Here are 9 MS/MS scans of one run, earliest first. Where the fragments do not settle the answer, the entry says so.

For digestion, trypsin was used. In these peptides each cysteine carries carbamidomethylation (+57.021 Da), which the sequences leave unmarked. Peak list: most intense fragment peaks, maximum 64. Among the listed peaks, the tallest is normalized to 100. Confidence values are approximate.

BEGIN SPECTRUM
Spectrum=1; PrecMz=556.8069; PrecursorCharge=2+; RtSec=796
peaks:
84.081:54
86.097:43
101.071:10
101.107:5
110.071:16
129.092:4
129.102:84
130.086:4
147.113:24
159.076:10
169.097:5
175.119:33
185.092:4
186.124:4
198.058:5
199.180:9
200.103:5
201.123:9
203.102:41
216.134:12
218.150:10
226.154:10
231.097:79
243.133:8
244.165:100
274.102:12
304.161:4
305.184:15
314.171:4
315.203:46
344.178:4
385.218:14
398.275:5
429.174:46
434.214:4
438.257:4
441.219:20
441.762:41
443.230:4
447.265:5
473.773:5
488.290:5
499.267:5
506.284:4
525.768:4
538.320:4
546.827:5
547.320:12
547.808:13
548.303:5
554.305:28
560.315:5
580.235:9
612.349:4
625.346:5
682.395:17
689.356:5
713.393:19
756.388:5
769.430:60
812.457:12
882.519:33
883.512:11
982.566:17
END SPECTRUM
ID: no peptide assigned
Some peaks fit a peptide that may have been co-isolated: KGIVTAVHSAK (2+), giving y1 147.113, b2 186.124, y2 218.150, y3 305.184, b4 398.275, y6 612.349, y7 713.393, y8 812.457, y10 982.566

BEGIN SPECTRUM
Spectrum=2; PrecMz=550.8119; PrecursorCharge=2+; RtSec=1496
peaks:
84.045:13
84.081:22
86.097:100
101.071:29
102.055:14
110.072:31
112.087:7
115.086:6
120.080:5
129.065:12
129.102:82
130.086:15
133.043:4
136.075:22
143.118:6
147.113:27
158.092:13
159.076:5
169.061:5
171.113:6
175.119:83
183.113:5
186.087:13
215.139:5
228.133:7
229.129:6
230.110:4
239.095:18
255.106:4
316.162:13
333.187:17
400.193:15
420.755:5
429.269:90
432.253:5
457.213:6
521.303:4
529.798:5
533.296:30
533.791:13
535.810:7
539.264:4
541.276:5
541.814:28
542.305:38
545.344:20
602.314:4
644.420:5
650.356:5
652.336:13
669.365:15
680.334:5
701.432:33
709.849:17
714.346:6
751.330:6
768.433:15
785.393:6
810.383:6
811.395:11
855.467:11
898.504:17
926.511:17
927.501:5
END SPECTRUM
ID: AGVVARDVSAR (0.80); alternatively none of these (0.20)
Marked peaks:
- 101.071: a2
- 112.087: immonium R-NH3
- 129.065: b2
- 158.092: y1-NH3
- 175.119: y1
- 228.133: b3
- 229.129: y2-NH3
- 316.162: y3-NH3
- 333.187: y3
- 432.253: y4
- 652.336: b7-NH3
- 669.365: b7
- 768.433: b8
- 855.467: b9
- 898.504: a10
- 926.511: b10

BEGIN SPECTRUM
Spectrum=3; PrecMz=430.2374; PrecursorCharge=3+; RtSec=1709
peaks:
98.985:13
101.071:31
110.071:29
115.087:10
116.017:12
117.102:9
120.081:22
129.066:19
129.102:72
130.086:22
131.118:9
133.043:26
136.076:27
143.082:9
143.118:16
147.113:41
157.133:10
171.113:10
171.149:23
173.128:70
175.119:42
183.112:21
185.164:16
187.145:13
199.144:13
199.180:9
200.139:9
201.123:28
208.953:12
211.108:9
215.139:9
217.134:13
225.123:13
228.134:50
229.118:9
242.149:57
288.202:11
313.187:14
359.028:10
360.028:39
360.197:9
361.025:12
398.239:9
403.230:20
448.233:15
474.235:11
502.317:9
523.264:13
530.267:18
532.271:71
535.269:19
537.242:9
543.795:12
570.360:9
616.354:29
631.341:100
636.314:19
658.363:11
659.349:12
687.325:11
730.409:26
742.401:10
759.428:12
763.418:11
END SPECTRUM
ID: no peptide assigned

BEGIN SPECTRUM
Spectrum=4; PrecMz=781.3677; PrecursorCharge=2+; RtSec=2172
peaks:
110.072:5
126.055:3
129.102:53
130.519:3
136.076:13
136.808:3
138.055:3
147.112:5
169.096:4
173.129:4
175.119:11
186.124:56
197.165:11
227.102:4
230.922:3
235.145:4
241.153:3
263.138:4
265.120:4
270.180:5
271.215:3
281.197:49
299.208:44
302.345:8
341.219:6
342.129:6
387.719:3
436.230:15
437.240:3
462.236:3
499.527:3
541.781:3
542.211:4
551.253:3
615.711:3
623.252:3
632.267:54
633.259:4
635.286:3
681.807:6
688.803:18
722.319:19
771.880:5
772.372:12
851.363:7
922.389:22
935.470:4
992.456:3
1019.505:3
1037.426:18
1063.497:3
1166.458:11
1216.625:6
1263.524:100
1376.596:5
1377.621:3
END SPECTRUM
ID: not identified

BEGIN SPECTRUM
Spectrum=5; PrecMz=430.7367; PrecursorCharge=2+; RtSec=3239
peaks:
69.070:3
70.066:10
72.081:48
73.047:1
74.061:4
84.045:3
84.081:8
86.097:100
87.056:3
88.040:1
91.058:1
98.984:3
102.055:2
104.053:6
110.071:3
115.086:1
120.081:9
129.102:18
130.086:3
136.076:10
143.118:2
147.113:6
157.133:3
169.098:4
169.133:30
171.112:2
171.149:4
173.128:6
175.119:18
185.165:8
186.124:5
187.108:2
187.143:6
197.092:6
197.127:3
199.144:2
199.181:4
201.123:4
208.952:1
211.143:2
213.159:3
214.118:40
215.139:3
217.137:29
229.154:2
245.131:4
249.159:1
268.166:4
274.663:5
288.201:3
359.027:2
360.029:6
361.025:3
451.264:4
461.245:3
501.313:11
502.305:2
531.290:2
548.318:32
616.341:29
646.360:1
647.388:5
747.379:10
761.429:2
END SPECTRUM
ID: IMDNVLR (0.55); alternatively none of these (0.45)
Marked peaks:
- 72.081: immonium V
- 86.097: immonium L/I
- 87.056: immonium N
- 88.040: immonium D
- 104.053: immonium M
- 175.119: y1
- 185.165: VL-CO internal
- 186.124: NV-CO internal
- 213.159: VL internal
- 214.118: NV internal
- 217.137: a2
- 245.131: b2
- 288.201: y2
- 501.313: y4
- 616.341: y5
- 747.379: y6

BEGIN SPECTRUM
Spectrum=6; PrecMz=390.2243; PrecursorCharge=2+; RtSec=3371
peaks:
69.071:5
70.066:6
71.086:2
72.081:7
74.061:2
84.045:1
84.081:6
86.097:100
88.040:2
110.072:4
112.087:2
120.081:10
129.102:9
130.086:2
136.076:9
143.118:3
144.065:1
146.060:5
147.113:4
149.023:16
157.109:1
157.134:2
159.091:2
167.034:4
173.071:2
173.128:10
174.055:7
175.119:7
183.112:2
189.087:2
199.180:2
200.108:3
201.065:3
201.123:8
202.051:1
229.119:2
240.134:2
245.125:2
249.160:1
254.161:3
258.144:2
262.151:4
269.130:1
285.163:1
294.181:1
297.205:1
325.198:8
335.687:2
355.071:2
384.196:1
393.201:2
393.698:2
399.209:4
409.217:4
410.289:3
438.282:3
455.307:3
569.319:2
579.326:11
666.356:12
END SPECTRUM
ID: ISGLFSR (0.40); alternatively LSGLFSR (0.40); alternatively none of these (0.20)
Leucine and isoleucine cannot be told apart here.
Marked peaks, taking the likeliest candidate:
- 86.097: immonium L/I
- 112.087: immonium R-NH3
- 120.081: immonium F
- 157.109: y1-H2O
- 173.128: a2
- 175.119: y1
- 183.112: b2-H2O
- 201.123: b2
- 240.134: b3-H2O
- 245.125: y2-NH3
- 258.144: b3
- 262.151: y2
- 409.217: y3
- 579.326: y5
- 666.356: y6

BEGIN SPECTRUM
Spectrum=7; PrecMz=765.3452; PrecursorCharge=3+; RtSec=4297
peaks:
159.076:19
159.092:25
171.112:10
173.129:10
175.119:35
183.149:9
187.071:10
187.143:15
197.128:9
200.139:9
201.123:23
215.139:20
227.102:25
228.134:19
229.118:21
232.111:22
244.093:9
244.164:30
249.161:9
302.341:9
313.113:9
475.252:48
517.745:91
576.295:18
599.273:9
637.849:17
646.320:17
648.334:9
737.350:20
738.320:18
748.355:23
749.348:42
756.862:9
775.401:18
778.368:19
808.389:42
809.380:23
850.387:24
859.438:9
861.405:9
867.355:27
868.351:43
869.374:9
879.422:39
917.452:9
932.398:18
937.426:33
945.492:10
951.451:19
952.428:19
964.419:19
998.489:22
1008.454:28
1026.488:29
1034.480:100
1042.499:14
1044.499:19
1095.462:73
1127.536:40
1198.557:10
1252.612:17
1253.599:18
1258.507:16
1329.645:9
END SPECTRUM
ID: unassigned

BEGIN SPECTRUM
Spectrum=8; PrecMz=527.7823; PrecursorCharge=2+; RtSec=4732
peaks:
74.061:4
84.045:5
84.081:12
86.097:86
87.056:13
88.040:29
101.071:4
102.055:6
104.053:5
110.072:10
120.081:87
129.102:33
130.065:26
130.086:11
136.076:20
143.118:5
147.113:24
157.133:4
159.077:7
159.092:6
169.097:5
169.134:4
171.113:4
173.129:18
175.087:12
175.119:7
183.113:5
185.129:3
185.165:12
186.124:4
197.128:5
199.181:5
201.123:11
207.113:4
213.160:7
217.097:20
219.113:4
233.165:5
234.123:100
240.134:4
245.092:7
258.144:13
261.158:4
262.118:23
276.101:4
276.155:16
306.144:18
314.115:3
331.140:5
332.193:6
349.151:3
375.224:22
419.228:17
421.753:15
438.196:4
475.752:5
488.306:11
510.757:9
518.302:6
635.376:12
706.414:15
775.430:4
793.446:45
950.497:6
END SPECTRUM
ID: no reliable match

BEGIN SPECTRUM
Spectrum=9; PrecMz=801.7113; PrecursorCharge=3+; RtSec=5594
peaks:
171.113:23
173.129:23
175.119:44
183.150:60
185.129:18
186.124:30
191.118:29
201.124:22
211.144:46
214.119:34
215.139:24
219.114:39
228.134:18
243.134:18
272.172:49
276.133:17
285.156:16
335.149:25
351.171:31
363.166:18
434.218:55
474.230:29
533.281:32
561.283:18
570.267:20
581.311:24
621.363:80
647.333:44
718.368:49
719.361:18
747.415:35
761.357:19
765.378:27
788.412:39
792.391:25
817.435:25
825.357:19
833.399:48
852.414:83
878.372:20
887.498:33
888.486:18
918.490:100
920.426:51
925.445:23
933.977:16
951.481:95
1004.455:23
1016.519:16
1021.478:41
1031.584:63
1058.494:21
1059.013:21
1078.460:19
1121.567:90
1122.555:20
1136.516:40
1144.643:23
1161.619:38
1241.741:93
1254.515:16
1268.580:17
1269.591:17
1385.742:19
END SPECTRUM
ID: not identified